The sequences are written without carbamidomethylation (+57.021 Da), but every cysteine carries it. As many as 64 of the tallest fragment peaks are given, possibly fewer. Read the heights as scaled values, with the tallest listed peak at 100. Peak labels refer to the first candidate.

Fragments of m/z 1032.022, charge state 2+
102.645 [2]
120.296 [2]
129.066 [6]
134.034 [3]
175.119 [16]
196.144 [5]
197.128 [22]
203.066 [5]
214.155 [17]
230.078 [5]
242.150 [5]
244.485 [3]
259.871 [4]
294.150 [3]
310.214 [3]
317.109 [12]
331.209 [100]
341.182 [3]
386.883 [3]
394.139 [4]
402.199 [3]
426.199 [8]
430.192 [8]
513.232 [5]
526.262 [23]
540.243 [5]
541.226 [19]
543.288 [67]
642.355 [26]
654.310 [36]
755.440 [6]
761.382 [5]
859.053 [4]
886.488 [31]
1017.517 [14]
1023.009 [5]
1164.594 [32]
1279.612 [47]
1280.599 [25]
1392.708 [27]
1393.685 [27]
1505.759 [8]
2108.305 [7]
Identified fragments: 175.119 is y1; 331.209 is y3; 543.288 is y5; 642.355 is y6; 755.440 is y7; 886.488 is y8; 1017.517 is y9; 1164.594 is y10; 1279.612 is y11; 1392.708 is y12; 1505.759 is y13; 242.150 is b2; 526.262 is y5-NH3; 426.199 is b4-H2O; 540.243 is b5-H2O; 541.226 is b5-NH3; 654.310 is b6-NH3; 214.155 is a2; 1023.009 is parent-H2O^2; 197.128 is int(VP); 203.066 is int(SD); 230.078 is int(DN); 310.214 is int(IVP); 317.109 is int(SDN); 430.192 is int(LSDN)
Plausible peptides:
1. QLSDNLIDFMMIVPDGVR 0.99
Mods: none
Calculated monoisotopic mass: 2062.0227 Da
Explained intensity: 83%
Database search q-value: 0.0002
Source protein: Cytosol non-specific dipeptidase (TPE_1481, S6A3Z7)
Position in protein: 312-329
Residues the ladder does not order: Q1-L2, S3-N5, P14-D15, G16-V17

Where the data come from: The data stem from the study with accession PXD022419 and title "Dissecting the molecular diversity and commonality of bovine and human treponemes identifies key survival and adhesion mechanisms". Sample details: organism: Treponema pedis; material: cell pellet. Proteins were digested with trypsin. Instrument for these spectra: Q Exactive.